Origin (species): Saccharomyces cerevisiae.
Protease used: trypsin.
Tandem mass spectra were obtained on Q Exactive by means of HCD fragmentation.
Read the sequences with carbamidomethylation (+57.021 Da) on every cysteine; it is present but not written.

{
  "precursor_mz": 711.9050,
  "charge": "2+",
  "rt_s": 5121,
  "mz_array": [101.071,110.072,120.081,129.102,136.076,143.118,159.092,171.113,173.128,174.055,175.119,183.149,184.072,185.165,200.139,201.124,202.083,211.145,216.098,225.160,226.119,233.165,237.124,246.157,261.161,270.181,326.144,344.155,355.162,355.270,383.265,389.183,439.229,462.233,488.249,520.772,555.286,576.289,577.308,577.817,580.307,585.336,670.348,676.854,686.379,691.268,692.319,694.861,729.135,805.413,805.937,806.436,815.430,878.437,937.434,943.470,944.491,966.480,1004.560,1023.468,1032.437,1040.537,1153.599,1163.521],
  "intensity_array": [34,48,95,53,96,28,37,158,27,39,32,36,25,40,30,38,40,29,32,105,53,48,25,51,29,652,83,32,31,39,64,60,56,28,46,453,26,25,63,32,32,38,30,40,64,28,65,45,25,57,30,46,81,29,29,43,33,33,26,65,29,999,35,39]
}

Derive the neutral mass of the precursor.
1421.795 Da, where the mass equals 2 times (m/z − 1.00728).

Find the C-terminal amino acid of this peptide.
That is arginine (R).

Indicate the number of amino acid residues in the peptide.
Length: 13 residues.

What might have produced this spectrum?
GLVIPQETPIEAR
Assignment confidence: very high
Close rivals: none close

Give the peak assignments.
101.071 immonium Q, 143.118 a2, 171.113 b2, 175.119 y1, 183.149 int(IP-28), 211.145 int(IP), 226.119 int(PQ), 246.157 y2, 270.181 b3, 355.162 int(PQE), 355.270 a4, 383.265 b4, 520.772 y9^2, 577.308 y10^2, 585.336 y5, 686.379 y6, 815.430 y7, 1040.537 y9